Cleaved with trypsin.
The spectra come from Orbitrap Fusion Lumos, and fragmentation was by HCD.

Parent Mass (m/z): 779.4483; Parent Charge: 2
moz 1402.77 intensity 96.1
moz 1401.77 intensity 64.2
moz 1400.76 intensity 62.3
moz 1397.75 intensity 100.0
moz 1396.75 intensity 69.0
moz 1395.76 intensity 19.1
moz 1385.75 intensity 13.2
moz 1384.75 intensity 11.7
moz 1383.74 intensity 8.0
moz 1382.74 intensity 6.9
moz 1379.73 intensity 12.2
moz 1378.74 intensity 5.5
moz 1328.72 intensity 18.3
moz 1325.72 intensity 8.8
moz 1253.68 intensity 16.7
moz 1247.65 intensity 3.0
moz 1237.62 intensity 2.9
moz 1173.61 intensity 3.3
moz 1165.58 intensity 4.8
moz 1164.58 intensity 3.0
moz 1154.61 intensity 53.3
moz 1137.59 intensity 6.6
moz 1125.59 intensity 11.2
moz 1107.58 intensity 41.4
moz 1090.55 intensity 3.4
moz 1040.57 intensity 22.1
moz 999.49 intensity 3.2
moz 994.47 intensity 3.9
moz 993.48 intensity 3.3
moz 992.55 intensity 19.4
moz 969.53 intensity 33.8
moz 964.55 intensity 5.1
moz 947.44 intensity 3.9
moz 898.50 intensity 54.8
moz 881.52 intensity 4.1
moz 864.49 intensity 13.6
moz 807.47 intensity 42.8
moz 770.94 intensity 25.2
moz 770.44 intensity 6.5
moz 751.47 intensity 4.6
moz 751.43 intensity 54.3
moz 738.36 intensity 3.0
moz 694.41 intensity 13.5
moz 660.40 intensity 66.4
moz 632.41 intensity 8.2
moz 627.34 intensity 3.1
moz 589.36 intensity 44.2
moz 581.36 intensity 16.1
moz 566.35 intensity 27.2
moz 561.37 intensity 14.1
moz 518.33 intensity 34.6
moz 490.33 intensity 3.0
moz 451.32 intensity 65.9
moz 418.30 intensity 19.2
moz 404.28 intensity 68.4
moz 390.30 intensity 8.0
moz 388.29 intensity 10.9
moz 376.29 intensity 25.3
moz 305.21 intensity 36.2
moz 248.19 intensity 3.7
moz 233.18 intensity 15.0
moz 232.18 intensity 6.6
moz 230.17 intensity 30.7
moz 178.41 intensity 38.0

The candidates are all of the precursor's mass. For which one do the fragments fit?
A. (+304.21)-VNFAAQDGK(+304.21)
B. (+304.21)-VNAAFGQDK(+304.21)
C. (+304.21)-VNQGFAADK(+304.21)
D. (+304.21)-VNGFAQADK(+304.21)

Answer: B, (+304.21)-VNAAFGQDK(+304.21). Series b and y, matched ions: 8 for A, 16 for B, 8 for C and 8 for D.

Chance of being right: 99%
Marked peaks: 451.32 = y1; 566.35 = y2; 694.41 = y3; 751.43 = y4; 898.50 = y5; 969.53 = y6; 1040.57 = y7; 1154.61 = y8; 404.28 = b1; 518.33 = b2; 589.36 = b3; 660.40 = b4; 807.47 = b5; 864.49 = b6; 992.55 = b7; 1107.58 = b8; 1137.59 = y8-NH3; 1090.55 = b8-NH3; 376.29 = a1; 490.33 = a2; 561.37 = a3; 632.41 = a4; 964.55 = a7; 770.44 = precursor-H2O^2+; 770.94 = precursor-NH3^2+; 305.21 = intact tag